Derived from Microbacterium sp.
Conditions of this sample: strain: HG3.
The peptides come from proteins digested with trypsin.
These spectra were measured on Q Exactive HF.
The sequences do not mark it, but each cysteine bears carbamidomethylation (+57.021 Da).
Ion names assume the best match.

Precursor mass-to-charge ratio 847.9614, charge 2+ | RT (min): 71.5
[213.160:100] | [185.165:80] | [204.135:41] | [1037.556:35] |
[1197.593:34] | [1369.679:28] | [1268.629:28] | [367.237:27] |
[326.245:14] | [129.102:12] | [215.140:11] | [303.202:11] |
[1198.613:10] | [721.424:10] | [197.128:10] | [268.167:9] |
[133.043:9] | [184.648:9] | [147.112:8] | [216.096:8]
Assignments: 147.11: y1 +K, 204.14: y2 +G, 303.20: y3 +V, 721.42: y7, 1037.56: y11, 1197.59: y12 +C, 1268.63: y13 +A, 1369.68: y14 +T, 213.16: b2 +VI, 326.25: b3 +I, 129.10: y1-H2O, 185.17: a2, 197.13: internal IT-H2O, 215.14: internal IT, 133.04: imm. C(cam)
What it could be:
- VIITACGTASYAALVGK (prob. 0.99)
Mods: only the fixed ones
Molecular formula: C75H127N19O23S
Calculated monoisotopic mass: 1693.9073 Da
Error: +0.6 ppm
Share of listed intensity explained: 87%
Bond coverage: 9 of 16
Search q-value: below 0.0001
Protein match: Glutamine--fructose-6-phosphate transaminase (Isomerizing) (glmS, A0ACD4B807)
Residues whose order the peaks leave open: V1-I2, G7-S10, Y11-L14